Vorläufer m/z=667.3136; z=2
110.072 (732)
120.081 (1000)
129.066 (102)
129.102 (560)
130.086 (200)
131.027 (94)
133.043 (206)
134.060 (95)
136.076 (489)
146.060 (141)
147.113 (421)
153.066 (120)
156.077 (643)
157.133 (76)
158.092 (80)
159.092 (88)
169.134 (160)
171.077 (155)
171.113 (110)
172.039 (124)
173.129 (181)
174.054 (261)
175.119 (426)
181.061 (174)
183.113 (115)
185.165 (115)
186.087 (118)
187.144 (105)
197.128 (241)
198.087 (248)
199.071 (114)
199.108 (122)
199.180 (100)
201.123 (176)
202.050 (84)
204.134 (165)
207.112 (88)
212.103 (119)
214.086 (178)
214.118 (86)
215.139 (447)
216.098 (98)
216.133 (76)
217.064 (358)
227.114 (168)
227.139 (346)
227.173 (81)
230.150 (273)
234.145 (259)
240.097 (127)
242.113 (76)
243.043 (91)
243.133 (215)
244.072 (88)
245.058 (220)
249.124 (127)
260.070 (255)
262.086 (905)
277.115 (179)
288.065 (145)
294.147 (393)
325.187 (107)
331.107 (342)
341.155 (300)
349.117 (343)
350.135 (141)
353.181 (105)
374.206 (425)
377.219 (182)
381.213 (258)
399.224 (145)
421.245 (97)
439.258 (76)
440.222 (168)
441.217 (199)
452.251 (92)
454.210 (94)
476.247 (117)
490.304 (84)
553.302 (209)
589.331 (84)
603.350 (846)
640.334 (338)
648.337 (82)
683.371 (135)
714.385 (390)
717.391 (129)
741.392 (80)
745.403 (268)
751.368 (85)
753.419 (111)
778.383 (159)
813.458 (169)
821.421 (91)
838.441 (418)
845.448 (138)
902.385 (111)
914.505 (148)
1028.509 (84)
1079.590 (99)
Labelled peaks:
156.077	y1
227.114	y2
341.155	y3
440.222	y4
553.302	y5
640.334	y6
741.392	y7
838.441	y8
262.086	b2
349.117	b3
821.421	y8-NH3
198.087	b2-CH4SO
244.072	b2-H2O
245.058	b2-NH3
331.107	b3-H2O
399.224	PTSL internal
110.072	Imm-H
120.081	Imm-F
Best match: M[Oxidation]NSFPTSLVNAH
Assignment confidence: 99%
Calculated monoisotopic mass: 1332.6132 Da | Precursor mass error: -0.4 ppm | Share of listed intensity explained: 30% | Backbone bonds with an ion: 10 of 11 | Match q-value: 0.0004 | Neutral mass: 1332.613 Da | Termini: one end was not made by the enzyme | Order not shown by the fragments: M1-N2

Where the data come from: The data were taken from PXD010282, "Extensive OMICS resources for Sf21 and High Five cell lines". The study's record names Spodoptera frugiperda and Trichoplusia ni. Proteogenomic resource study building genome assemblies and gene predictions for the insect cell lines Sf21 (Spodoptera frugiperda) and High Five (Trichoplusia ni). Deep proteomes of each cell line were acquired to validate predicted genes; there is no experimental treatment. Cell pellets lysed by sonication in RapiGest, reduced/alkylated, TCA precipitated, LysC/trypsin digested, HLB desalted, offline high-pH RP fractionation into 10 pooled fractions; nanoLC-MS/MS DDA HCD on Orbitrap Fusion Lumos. The sample: strain: Sf21; material: cells; extract: tryptic peptides, high pH reversed-phase prefractionated; method: MaxQuant Andromeda peak list, HCD FTMS. Proteins were subjected to digestion with trypsin. Fragment peaks have been charge-reduced to 1+ wherever their charge could be determined.